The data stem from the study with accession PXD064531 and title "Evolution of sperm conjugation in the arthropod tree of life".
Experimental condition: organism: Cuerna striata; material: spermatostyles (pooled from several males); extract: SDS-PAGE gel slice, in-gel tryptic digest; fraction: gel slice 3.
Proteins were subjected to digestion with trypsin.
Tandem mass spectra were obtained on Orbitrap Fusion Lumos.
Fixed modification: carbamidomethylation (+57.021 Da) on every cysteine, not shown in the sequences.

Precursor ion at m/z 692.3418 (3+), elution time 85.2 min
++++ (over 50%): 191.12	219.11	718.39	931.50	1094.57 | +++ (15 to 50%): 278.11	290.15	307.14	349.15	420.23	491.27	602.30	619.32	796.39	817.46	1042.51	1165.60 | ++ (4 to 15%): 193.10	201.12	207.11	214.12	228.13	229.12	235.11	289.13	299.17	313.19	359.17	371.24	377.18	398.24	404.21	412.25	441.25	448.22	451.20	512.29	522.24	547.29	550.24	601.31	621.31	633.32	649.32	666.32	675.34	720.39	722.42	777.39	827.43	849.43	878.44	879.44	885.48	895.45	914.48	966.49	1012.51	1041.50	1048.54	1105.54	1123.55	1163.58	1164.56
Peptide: AAANIVGFDSYAVYTQGEAK (90%)
Modified residues: none | Monoisotopic mass: 2074.0007 Da | Precursor mass error: +1.4 ppm | Intensity explained: 7% | Cleavages seen: 7 of 19 | Source protein: Uncharacterized protein (g.28463, A0A1B6EMM3) | Neutral mass: 2074.004 Da | Stretches of unproven order: N4-I5, V6-Y11, T15-Q16, G17-K20
Peak assignments: 404.21 -> y4 | 633.32 -> y6 | 796.39 -> y7 | 895.45 -> y8 | 966.49 -> y9 | 621.31 -> y17 3+ | 214.12 -> b3 | 441.25 -> b5 | 201.12 -> y2-NH3
Looks chimeric with: AFAYNVVQALCK (2+), giving 219.11 -> b2 | 290.15 -> b3 | 307.14 -> y2 | 420.23 -> y3 | 491.27 -> y4 | 619.32 -> y5 | 666.32 -> b6 | 718.39 -> y6 | 817.46 -> y7 | 931.50 -> y8 | 1094.57 -> y9 | 1165.60 -> y10